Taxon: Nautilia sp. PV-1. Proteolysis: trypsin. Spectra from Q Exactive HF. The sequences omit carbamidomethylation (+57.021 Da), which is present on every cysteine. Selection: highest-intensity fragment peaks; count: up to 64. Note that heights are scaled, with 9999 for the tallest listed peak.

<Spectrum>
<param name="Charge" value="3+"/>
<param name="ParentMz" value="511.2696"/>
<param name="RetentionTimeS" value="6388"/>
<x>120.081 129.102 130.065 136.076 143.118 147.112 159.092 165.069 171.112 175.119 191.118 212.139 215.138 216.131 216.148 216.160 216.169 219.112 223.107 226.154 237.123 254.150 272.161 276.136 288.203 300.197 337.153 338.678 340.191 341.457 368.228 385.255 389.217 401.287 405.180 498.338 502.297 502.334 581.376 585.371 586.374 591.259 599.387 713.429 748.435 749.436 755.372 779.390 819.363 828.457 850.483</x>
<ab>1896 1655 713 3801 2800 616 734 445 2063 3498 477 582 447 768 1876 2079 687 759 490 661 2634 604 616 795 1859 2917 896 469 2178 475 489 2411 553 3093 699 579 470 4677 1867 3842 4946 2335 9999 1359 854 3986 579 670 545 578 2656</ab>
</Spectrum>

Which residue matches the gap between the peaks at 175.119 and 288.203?
Observed 113.084, residue mass 113.084, matched to leucine or isoleucine (L/I).

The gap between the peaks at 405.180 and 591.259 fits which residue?
The residue matching the gap of 186.079 is tryptophan (W), residue mass 186.079.

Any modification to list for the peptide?
Yes. Reportable: oxidation on M1.

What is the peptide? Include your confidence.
{"M[Oxidation]KEWLDNPTLLR": "99%"}

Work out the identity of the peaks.
y5 at 599.387, y4 at 502.334, y1 at 175.119, y3 at 401.287, y5++ at 300.197, b4 at 591.259, y5-H2O at 581.376, y2 at 288.203, y6 at 713.429, b2 at 276.136, imm(W) at 159.092, b3 at 405.180, b2-CH4SO at 212.139, b6-CH4SO at 755.372, y7 at 828.457, b6 at 819.363
Further peaks fit a co-eluting peptide: GLTYSIPIR (2+, m/z 510.30): b2 at 171.112, b3 at 272.161, y3 at 385.255, y4 at 498.338, y5 at 585.371, y6 at 748.435